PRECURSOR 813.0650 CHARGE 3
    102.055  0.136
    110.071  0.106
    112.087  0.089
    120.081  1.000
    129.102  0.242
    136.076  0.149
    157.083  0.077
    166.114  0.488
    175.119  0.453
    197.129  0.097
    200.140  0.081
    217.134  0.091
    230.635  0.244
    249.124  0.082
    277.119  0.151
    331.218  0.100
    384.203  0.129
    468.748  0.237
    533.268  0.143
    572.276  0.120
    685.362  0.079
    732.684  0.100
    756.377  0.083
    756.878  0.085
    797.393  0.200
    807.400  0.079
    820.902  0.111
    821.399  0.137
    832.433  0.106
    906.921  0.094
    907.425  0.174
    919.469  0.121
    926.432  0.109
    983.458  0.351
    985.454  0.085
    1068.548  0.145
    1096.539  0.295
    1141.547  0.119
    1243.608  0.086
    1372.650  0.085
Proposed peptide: (-17.03)-QLPFRGDEGIFEESFIEERR [99%]
Modified residues: cyclisation to pyroglutamate on the N-terminus; Calculated monoisotopic mass: 2436.1710 Da; Error: +0.9 ppm; Taxon: Homo sapiens; Neutral mass: 2436.173 Da
Fragment annotation: {"120.081": "imm. F", "166.114": "y2++", "175.119": "y1", "983.458": "b9", "1096.539": "b10", "230.635": "y3++", "468.748": "y7++", "797.393": "b7", "907.425": "y15++ 13C", "277.119": "int. FE", "1068.548": "a10", "533.268": "y8++", "821.399": "y13++ 13C", "102.055": "imm. E", "919.469": "y7-NH3", "572.276": "y4-NH3", "820.902": "y13++", "926.432": "b8", "832.433": "y6-NH3", "331.218": "y2", "197.129": "a2", "906.921": "y15++", "112.087": "imm. R-NH3", "1243.608": "b11", "756.878": "y12++ 13C", "1372.650": "b12", "756.377": "y12++", "249.124": "int. FE-CO", "685.362": "y5-NH3"}

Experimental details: The sample was taken from Homo sapiens. Sample details: material: peripheral blood mononuclear cells; treatment: untreated control; extract: cytoplasmic proteins; method: LC-MS/MS, Q Exactive. The sample was digested using trypsin. Fragmentation was done with HCD.